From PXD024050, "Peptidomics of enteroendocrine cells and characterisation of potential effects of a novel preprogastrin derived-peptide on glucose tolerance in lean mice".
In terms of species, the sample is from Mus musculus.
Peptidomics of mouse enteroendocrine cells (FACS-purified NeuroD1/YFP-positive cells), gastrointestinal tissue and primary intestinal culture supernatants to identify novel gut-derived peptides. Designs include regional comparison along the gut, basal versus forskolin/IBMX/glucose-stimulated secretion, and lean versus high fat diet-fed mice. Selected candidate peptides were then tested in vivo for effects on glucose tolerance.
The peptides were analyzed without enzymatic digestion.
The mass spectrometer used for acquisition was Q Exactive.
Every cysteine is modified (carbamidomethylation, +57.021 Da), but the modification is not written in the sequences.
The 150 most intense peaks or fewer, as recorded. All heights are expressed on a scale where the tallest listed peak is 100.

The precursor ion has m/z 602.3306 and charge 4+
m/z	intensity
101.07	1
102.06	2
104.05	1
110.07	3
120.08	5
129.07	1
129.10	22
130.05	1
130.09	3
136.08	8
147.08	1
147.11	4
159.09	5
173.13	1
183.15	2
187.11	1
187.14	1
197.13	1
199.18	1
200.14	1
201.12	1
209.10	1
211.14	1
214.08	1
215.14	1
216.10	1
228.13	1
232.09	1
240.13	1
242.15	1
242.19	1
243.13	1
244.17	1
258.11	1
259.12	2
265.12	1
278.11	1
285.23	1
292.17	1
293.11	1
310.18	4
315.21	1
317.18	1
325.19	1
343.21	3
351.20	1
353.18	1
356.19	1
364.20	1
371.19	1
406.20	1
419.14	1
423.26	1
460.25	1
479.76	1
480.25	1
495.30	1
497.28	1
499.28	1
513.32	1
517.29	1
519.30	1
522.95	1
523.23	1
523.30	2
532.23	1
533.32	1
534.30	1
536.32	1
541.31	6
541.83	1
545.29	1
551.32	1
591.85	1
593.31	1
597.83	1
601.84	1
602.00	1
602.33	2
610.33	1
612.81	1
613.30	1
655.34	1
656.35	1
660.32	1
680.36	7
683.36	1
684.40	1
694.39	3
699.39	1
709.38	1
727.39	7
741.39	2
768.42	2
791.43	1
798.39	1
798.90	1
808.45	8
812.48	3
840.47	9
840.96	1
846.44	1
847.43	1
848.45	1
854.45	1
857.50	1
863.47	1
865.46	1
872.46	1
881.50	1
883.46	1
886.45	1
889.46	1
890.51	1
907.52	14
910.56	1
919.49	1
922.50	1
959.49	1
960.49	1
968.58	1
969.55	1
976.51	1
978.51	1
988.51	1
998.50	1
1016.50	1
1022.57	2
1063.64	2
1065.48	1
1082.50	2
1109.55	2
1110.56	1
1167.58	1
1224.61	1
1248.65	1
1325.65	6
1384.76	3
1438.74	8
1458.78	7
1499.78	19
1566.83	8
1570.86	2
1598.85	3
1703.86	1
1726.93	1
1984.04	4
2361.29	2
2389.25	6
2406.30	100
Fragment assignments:
147.11,y1+
310.18,y2+
423.26,y3+
551.32,y4+
680.36,y5+
808.45,y6+
907.52,y7+
1224.61,y10+
612.81,y10++
1325.65,y11+
1438.74,y12+
480.25,y12+++
1566.83,y13+
522.95,y13+++
343.21,b3+
541.31,b5+
727.39,b6+
364.20,b6++
840.47,b7+
591.85,b10++
1384.76,b12+
1499.78,b13+
1598.85,b14+
1984.04,b17+
129.10,y1-H2O+
130.09,y1-NH3+
292.17,y2-H2O+
147.08,y2-NH3++
791.43,y6-NH3+
523.30,b5-H2O+
709.38,b6-H2O+
1063.64,b9-H2O+
741.39,b13-H2O++
919.49,b16-H2O++
315.21,a3+
513.32,a5+
699.39,a6+
812.48,a7+
1570.86,a14+
597.83,precursor-H2O++++
602.33,precursor++++
2406.30,precursor+
187.11,SV internal
187.14,LT-CO internal
197.13,VP internal
215.14,LT internal
242.15,QI internal
242.19,LK internal
258.11,EQ internal
353.18,EQI-H2O internal
371.19,EQI internal
419.14,TSDD internal
499.28,KEQI internal
101.07,imm. Q
102.06,imm. E
136.08,imm. Y
159.09,imm. W
Candidates, best first:
- RSVPTWLKLTSDDVKEQIYK, 0.99
Formula: C109H176N28O33; Calculated monoisotopic mass: 2405.2955 Da; Mass error: -0.9 ppm; Cleavages seen: 15 of 19; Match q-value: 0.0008; From protein: Small ribosomal subunit protein uS15 (Rps13, P62301); Protein's organism: Mus musculus; Neutral mass: 2405.293 Da